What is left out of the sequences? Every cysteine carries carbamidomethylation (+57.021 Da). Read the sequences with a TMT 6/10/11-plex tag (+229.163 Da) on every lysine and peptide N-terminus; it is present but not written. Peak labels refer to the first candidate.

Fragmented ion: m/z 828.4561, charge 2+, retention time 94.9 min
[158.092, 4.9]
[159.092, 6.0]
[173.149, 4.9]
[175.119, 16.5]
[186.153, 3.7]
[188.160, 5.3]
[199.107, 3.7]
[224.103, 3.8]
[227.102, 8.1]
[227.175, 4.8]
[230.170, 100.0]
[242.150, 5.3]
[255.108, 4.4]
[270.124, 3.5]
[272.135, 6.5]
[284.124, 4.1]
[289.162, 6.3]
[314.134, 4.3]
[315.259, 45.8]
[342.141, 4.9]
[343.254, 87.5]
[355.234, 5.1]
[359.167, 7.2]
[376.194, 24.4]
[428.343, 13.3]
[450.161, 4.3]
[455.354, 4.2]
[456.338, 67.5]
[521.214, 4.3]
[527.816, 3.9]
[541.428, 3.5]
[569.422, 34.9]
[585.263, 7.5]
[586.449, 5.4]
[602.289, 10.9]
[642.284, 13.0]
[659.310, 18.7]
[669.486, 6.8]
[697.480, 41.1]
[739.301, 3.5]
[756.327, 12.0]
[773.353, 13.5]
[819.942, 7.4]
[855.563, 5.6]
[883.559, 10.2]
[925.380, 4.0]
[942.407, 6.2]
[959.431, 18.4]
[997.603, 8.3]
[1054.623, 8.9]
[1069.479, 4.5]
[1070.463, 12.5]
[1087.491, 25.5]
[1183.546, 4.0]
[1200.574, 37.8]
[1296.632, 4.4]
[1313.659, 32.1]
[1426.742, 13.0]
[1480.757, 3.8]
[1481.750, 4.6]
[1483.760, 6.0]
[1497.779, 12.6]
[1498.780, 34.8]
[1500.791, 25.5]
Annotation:
175.119: y1
289.162: y2
376.194: y3
602.289: y5
659.310: y6
773.353: y7
959.431: y8
1087.491: y9
1200.574: y10
1313.659: y11
343.254: b1
456.338: b2
569.422: b3
697.480: b4
883.559: b5
997.603: b6
1054.623: b7
158.092: y1-17
272.135: y2-17
359.167: y3-17
585.263: y5-17
642.284: y6-17
756.327: y7-17
942.407: y8-17
1069.479: y9-18
1070.463: y9-17
1183.546: y10-17
1296.632: y11-17
315.259: a1
428.343: a2
541.428: a3
669.486: a4
855.563: a5
819.942: parent-17(2+)
199.107: internal PE-28
227.102: internal PE
227.175: internal II
242.150: internal IQ
284.124: internal GPE
314.134: internal PES
355.234: internal IIQ
159.092: immonium W
230.170: whole tag
What it could be:
1. LIIQWNGPESNR [0.99]
Modified residues: only the fixed ones | Elemental formula: C71[13C]4H119N20[15N]O21 | Mass error: -1.1 ppm | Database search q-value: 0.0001 | Protein: Villin-1 (Vil1, Q62468) | Species: Mus musculus | Order taken from the database: P8-E9

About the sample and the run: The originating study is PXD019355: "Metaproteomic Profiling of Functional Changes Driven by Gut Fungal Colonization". The sample was obtained from Mus musculus. Sample details: material: jejunal tissue. The protease used was trypsin. Instrument: Orbitrap Fusion Lumos (fragmentation by HCD).